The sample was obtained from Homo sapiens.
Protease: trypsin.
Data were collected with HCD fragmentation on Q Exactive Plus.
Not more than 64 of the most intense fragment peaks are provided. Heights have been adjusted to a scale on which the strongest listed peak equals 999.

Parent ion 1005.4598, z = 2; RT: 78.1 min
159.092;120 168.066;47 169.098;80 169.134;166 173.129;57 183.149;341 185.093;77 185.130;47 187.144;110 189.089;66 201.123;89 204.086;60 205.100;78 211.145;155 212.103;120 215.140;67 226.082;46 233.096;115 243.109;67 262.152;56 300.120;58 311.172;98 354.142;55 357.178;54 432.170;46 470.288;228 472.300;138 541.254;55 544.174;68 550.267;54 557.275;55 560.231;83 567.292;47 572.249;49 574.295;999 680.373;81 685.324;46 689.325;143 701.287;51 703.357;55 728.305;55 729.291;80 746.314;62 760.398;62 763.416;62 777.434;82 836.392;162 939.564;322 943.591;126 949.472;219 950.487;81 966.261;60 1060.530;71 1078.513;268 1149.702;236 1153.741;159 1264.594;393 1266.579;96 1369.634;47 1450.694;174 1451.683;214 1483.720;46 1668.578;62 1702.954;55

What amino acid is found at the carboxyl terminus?
The residue is arginine (R).

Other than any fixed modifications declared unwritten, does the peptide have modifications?
No, none to report.

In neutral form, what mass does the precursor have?
Using (m/z − 1.00728) × 2, the mass is 2008.905 Da.

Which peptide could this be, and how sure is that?
TSENQWWELFDPNTSR (0.99)

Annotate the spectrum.
159.092 -> W immonium, 189.089 -> b2, 262.152 -> y2, 300.120 -> b3-H2O, 432.170 -> b4, 557.275 -> y5-NH3, 560.231 -> b5, 574.295 -> y5, 689.325 -> y6, 728.305 -> b6-H2O, 729.291 -> b6-NH3, 746.314 -> b6, 836.392 -> y7, 949.472 -> y8, 1078.513 -> y9, 1264.594 -> y10, 1450.694 -> y11

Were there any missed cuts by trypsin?
No site was missed.

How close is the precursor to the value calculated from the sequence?
theoretical_mz=1005.4530; error=+6.7 ppm.

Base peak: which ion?
m/z 574.295 is due to y5, that is, the last 5 residues (PNTSR), charge 1+.